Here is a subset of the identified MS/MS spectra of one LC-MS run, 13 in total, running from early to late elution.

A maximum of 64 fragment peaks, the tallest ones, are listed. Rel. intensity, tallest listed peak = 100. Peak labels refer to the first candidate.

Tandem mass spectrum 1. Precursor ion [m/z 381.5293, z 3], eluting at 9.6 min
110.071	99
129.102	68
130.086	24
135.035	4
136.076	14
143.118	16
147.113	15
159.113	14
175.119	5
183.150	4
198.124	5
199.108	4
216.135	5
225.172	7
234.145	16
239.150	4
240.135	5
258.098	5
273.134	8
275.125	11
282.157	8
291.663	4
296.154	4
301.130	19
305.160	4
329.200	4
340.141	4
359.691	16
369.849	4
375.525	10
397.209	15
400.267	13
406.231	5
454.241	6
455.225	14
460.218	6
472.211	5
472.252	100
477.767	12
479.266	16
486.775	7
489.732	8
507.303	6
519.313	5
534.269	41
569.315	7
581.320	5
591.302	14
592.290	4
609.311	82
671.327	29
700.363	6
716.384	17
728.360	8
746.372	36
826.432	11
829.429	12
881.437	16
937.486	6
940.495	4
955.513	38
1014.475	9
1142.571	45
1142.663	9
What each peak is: 110.071 -> imm. H, 129.102 -> y1-H2O, 130.086 -> y1-NH3, 136.076 -> imm. Y, 147.113 -> y1, 199.108 -> y3²⁺, 216.135 -> y2-H2O, 234.145 -> y2, 273.134 -> internal HY-CO, 275.125 -> internal HH, 296.154 -> b5-H2O²⁺, 301.130 -> internal HY, 305.160 -> b5²⁺, 375.525 -> precursor-H2O³⁺, 397.209 -> y3, 454.241 -> b4-H2O, 455.225 -> b7²⁺, 472.252 -> b4, 489.732 -> b8-H2O²⁺, 534.269 -> y4, 581.320 -> a5, 591.302 -> b5-H2O, 592.290 -> b5-NH3, 609.311 -> b5, 671.327 -> y5, 728.360 -> b6-H2O, 746.372 -> b6, 1142.571 -> precursor
Peptide: RISDHHYSK [firm]
Chemical formula: C49H75N17O15 | Monoisotopic mass: 1141.5629 Da | Precursor mass error: +2.8 ppm

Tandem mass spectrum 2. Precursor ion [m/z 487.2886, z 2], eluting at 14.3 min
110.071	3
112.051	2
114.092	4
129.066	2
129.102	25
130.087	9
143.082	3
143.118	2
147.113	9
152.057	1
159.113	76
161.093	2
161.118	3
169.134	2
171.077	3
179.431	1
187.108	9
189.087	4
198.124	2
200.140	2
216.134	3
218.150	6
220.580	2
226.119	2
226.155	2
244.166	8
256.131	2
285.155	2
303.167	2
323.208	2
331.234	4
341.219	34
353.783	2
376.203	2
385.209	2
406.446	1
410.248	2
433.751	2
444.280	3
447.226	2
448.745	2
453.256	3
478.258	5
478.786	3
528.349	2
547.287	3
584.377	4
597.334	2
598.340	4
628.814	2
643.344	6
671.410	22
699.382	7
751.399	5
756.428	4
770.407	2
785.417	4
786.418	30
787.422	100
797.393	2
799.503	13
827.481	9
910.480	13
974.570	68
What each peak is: 129.102 -> y1-H2O, 130.087 -> y1-NH3, 147.113 -> y1, 200.140 -> y2-H2O, 218.150 -> y2, 285.155 -> b3-H2O, 303.167 -> b3, 331.234 -> y3, 584.377 -> y6, 643.344 -> b7, 671.410 -> y7, 756.428 -> b8, 799.503 -> y8
Peptide: SSKSGPVIAK [good]
Chemical formula: C42H76N12O14 | Monoisotopic mass: 972.5604 Da | Precursor mass error: +2.3 ppm

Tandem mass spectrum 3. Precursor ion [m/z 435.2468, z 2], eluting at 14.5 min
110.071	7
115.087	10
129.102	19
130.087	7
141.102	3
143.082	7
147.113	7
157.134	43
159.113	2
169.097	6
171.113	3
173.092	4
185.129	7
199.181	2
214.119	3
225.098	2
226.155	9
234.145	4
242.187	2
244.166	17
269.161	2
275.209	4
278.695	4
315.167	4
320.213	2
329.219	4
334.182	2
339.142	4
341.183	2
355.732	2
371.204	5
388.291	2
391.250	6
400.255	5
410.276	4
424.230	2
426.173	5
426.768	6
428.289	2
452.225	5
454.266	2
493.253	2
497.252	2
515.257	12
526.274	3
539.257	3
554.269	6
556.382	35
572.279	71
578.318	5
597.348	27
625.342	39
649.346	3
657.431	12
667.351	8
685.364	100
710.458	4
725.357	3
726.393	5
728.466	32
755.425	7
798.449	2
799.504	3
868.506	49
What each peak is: 110.071 -> imm. H, 129.102 -> y1-H2O, 130.087 -> y1-NH3, 147.113 -> y1, 157.134 -> a2, 171.113 -> internal IG, 185.129 -> b2, 225.098 -> internal SH, 234.145 -> y2, 334.182 -> y7-H2O²⁺, 339.142 -> internal GGSH, 371.204 -> y3, 497.252 -> y5-H2O, 515.257 -> y5, 554.269 -> y6-H2O, 572.279 -> y6, 667.351 -> y7-H2O, 685.364 -> y7, 798.449 -> y8
Peptide: AIIGGSHSK [firm]
Chemical formula: C37H64N12O12 | Monoisotopic mass: 868.4767 Da | Precursor mass error: +2.7 ppm
Apparently also in the isolation window: AAATPAIKK/2 at m/z 435.77, with 143.082 -> b2, 214.119 -> b3, 275.209 -> y2, 315.167 -> b4, 388.291 -> y3, 556.382 -> y5, 657.431 -> y6, 728.466 -> y7, 799.504 -> y8

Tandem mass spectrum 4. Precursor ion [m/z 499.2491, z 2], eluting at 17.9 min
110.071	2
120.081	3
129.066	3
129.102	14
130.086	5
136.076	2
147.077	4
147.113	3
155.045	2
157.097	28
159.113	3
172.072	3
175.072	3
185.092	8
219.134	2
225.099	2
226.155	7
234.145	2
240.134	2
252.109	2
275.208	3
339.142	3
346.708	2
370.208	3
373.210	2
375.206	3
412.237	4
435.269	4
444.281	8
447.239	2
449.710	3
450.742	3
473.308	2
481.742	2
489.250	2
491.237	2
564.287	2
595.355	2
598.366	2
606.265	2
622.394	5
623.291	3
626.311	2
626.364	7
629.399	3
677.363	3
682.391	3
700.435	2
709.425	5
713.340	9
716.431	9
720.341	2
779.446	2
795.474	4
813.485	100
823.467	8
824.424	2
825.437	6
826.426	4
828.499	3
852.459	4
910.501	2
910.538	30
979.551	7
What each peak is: 110.071 -> imm. H, 155.045 -> b2-NH3, 172.072 -> b2, 375.206 -> y3, 489.250 -> y4, 491.237 -> b5-H2O, 606.265 -> b6-NH3, 623.291 -> b6, 626.311 -> y5, 713.340 -> y6, 720.341 -> b7, 826.426 -> y7
Peptide: GNISHNPKM [good]
Chemical formula: C41H68N14O13S | Monoisotopic mass: 996.4811 Da | Precursor mass error: +2.6 ppm
Apparently also in the isolation window: SSNSYAIKK/2 at m/z 499.27, with 147.113 -> y1, 175.072 -> b2, 275.208 -> y2, 622.394 -> y5, 709.425 -> y6, 823.467 -> y7, 910.501 -> y8

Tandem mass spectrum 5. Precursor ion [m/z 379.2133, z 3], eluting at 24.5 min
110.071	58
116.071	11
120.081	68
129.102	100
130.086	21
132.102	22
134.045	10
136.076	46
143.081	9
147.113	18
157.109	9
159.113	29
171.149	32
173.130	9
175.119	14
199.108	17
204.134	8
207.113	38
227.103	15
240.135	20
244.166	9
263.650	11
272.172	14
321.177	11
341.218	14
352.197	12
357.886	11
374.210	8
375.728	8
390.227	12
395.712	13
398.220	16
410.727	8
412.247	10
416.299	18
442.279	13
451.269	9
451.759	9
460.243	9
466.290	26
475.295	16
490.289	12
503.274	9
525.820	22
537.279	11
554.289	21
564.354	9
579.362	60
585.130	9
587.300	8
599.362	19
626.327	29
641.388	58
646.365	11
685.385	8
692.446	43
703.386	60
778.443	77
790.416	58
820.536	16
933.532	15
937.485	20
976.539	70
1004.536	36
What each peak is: 120.081 -> imm. F, 129.102 -> y1-H2O, 130.086 -> y1-NH3, 147.113 -> y1, 171.149 -> a2, 204.134 -> y2, 352.197 -> y8²⁺, 395.712 -> b8²⁺, 460.243 -> y10-H2O²⁺, 646.365 -> y7, 685.385 -> y8-H2O, 703.386 -> y8, 790.416 -> b8, 937.485 -> y10
Peptide: VVFSGSGRAAGK [firm]
Chemical formula: C49H82N16O15 | Monoisotopic mass: 1134.6146 Da | Precursor mass error: +3.1 ppm
Apparently also in the isolation window: STEKIYIRK/3 at m/z 379.89, with 416.299 -> y3, 579.362 -> y4, 692.446 -> y5, 820.536 -> y6

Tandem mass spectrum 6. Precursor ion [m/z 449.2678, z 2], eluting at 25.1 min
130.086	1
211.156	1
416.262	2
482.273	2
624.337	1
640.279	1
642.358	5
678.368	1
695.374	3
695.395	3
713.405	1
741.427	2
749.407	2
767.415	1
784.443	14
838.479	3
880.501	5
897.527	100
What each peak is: 416.262 -> y4, 482.273 -> b4, 642.358 -> y6, 678.368 -> b6-NH3, 695.395 -> b6, 741.427 -> y7, 749.407 -> b7-NH3, 897.527 -> precursor
Peptide: RVPEGRAL [good]
Chemical formula: C38H68N14O11 | Monoisotopic mass: 896.5192 Da | Precursor mass error: +2.1 ppm

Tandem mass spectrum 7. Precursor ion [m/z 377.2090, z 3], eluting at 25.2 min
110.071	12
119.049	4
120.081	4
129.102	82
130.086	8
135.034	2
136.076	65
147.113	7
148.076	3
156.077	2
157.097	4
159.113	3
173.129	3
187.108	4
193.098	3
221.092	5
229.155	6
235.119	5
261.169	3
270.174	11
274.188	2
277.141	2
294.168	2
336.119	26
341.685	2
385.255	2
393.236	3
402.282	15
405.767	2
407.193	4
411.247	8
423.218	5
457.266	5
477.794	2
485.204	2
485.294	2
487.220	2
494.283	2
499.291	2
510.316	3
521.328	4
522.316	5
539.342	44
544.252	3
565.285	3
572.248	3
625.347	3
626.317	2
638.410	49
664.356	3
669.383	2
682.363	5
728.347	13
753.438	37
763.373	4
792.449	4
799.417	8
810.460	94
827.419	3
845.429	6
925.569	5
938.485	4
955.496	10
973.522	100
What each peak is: 110.071 -> imm. H, 129.102 -> a2, 130.086 -> y1-NH3, 136.076 -> imm. Y, 147.113 -> y1, 157.097 -> b2, 193.098 -> internal YG-CO, 221.092 -> internal YG, 229.155 -> y2-NH3, 270.174 -> y4²⁺, 294.168 -> internal HR, 336.119 -> internal YGD, 385.255 -> y3-NH3, 393.236 -> internal VHR, 402.282 -> y3, 521.328 -> y4-H2O, 522.316 -> y4-NH3, 539.342 -> y4, 638.410 -> y5, 753.438 -> y6, 792.449 -> y7-H2O, 810.460 -> y7, 973.522 -> y8
Peptide: GVYGDVHRVK [firm]
Chemical formula: C50H80N16O14 | Monoisotopic mass: 1128.6040 Da | Precursor mass error: +1.0 ppm

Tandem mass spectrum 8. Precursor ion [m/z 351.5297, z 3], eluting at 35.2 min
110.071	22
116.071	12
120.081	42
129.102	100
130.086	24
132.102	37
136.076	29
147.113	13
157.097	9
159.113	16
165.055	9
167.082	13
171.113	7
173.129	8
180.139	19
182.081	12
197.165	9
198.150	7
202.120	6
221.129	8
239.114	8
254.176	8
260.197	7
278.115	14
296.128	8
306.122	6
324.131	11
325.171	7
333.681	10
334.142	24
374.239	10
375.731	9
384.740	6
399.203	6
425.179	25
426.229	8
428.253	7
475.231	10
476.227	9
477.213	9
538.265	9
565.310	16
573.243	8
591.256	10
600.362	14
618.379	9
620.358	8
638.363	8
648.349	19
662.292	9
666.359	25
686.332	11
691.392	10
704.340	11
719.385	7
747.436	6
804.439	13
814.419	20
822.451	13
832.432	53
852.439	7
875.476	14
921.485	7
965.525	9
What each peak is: 110.071 -> imm. H, 132.102 -> y1, 306.122 -> internal GEH-H2O, 324.131 -> internal GEH, 325.171 -> b6-NH3²⁺, 333.681 -> b6²⁺, 425.179 -> internal GEHT, 428.253 -> b4, 565.310 -> b5, 638.363 -> a6, 648.349 -> b6-H2O, 666.359 -> b6, 832.432 -> b8-H2O, 921.485 -> b9
Peptide: KIGEHTPSAL [good]
Chemical formula: C46H77N13O15 | Monoisotopic mass: 1051.5662 Da | Precursor mass error: +1.0 ppm

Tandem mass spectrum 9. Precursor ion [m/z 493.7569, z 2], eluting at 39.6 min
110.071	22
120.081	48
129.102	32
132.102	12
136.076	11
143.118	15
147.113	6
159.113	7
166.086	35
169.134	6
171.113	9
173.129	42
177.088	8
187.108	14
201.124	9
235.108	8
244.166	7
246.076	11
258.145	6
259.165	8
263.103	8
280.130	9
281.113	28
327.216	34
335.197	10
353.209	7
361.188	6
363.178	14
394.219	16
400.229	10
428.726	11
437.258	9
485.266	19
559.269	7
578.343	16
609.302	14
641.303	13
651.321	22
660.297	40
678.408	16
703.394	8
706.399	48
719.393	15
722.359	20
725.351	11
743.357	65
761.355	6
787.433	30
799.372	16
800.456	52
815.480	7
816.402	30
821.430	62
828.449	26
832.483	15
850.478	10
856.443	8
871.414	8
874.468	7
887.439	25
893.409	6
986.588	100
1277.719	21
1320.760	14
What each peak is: 120.081 -> imm. F, 143.118 -> a2, 166.086 -> y1, 171.113 -> b2, 263.103 -> y2-H2O, 281.113 -> y2, 327.216 -> b3, 578.343 -> b6, 660.297 -> y6, 678.408 -> a7, 706.399 -> b7, 799.372 -> y7-NH3, 816.402 -> y7, 821.430 -> b8, 887.439 -> y8
Peptide: VARPPGQDF [firm]
Chemical formula: C44H67N13O13 | Monoisotopic mass: 985.4981 Da | Precursor mass error: +1.1 ppm

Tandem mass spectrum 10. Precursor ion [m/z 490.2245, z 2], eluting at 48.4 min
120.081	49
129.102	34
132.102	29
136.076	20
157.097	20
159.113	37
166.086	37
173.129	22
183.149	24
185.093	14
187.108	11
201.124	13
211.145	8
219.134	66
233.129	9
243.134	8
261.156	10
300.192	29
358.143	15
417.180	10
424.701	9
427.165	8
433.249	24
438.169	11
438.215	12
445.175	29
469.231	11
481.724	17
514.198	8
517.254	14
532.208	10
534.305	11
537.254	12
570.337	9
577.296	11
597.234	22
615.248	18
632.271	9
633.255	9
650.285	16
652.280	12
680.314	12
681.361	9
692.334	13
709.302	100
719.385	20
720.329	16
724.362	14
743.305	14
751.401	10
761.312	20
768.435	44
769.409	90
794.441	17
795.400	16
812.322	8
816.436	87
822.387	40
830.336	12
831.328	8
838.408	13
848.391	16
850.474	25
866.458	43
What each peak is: 132.102 -> y1, 157.097 -> a2, 185.093 -> b2, 201.124 -> y2-H2O, 219.134 -> y2, 358.143 -> internal PME, 417.180 -> a4, 427.165 -> b4-H2O, 445.175 -> b4, 514.198 -> b5-H2O, 532.208 -> b5, 615.248 -> b6-H2O, 633.255 -> b6, 743.305 -> b7-H2O, 761.312 -> b7, 830.336 -> b8-H2O
Peptide: SPMESTQSL [firm]
Chemical formula: C39H66N10O17S | Monoisotopic mass: 978.4328 Da | Precursor mass error: +1.7 ppm
Apparently also in the isolation window: YPGQPHPAL/2 at m/z 490.25, with 300.192 -> y3, 534.305 -> y5, 680.314 -> b6, 719.385 -> y7, 816.436 -> y8

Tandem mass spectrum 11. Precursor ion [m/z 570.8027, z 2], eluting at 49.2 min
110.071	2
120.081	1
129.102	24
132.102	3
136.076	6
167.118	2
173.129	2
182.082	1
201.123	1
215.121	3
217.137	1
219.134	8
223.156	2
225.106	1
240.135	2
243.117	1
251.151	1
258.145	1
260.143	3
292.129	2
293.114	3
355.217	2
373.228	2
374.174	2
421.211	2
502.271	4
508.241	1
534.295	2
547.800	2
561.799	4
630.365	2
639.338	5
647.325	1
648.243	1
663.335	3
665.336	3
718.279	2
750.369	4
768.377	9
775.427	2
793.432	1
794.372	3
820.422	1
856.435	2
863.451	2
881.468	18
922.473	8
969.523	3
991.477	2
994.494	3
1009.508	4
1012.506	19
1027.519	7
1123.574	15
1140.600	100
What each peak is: 132.102 -> y1, 136.076 -> imm. Y, 201.123 -> y2-H2O, 219.134 -> y2, 243.117 -> b2-NH3, 260.143 -> b2, 355.217 -> b3-H2O, 373.228 -> b3, 374.174 -> internal MIE, 421.211 -> internal EKY, 502.271 -> b4, 508.241 -> internal KYES, 534.295 -> internal IEKY, 561.799 -> precursor-H2O²⁺, 630.365 -> b5, 639.338 -> y5, 750.369 -> y6-H2O, 768.377 -> y6, 775.427 -> b6-H2O, 793.432 -> b6, 863.451 -> y7-H2O, 881.468 -> y7, 922.473 -> b7, 994.494 -> y8-H2O, 1009.508 -> b8, 1012.506 -> y8, 1140.600 -> precursor
Peptide: KMIEKYESL [firm]
Chemical formula: C51H85N11O16S | Monoisotopic mass: 1139.5896 Da | Precursor mass error: +1.1 ppm

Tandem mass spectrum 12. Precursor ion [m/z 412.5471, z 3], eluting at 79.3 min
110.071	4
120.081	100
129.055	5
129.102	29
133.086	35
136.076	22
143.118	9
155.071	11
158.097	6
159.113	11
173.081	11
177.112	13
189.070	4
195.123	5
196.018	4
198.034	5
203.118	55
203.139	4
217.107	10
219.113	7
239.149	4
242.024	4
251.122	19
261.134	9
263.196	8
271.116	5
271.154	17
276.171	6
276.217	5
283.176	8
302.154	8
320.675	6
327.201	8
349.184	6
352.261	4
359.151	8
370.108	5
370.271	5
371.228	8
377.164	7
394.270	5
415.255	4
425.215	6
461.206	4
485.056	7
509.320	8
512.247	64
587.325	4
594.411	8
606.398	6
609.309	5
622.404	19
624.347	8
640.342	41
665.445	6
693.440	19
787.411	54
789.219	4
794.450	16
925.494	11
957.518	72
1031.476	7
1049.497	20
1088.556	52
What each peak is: 120.081 -> imm. F, 136.076 -> imm. Y, 189.070 -> internal MG, 251.122 -> a2, 276.171 -> internal FK, 302.154 -> internal MGL, 320.675 -> y5²⁺, 425.215 -> y3, 512.247 -> y4, 640.342 -> y5, 787.411 -> y6, 957.518 -> y8, 1088.556 -> y9
Peptide: FMGLFKSSRY [firm]
Chemical formula: C58H86N14O14S | Monoisotopic mass: 1234.6169 Da | Precursor mass error: +2.1 ppm

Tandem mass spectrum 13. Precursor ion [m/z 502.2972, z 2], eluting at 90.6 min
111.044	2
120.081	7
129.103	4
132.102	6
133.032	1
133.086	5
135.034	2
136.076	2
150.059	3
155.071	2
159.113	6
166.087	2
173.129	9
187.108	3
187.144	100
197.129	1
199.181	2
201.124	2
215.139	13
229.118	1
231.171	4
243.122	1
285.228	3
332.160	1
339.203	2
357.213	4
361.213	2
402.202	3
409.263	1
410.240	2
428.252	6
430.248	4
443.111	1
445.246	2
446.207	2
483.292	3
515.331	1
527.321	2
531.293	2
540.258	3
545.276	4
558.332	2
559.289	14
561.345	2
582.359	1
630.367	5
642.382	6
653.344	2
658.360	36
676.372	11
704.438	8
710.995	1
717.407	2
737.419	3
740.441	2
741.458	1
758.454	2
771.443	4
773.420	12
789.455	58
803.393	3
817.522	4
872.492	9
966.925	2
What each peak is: 132.102 -> y1, 187.144 -> a2, 197.129 -> b2-H2O, 201.124 -> internal LD-CO, 215.139 -> b2, 229.118 -> internal LD, 231.171 -> y2, 357.213 -> internal LDK, 428.252 -> internal LDKA, 430.248 -> internal KAMV, 446.207 -> internal DKAM, 561.345 -> y5, 642.382 -> b6, 658.360 -> y6-H2O, 676.372 -> y6, 771.443 -> y7-H2O, 773.420 -> b7, 789.455 -> y7, 872.492 -> b8
Peptide: TILDKAMVL [firm]
Chemical formula: C45H82N10O13S | Monoisotopic mass: 1002.5784 Da | Precursor mass error: +1.5 ppm

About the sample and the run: Taxon: Homo sapiens. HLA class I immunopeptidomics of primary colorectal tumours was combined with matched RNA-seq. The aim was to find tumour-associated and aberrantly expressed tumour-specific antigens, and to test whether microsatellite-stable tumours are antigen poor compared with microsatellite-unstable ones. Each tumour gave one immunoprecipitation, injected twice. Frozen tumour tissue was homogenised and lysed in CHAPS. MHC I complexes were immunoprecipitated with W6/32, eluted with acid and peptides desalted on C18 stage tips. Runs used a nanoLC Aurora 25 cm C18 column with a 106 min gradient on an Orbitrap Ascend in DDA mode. Recorded for this sample: material: primary tumor tissue (colon); clinical group: colorectal adenocarcinoma; extract: HLA class I peptides (W6/32 immunoprecipitation). Was there a digestion step? No, the peptides were measured without protease treatment. Mass spectrometer used: Orbitrap Ascend.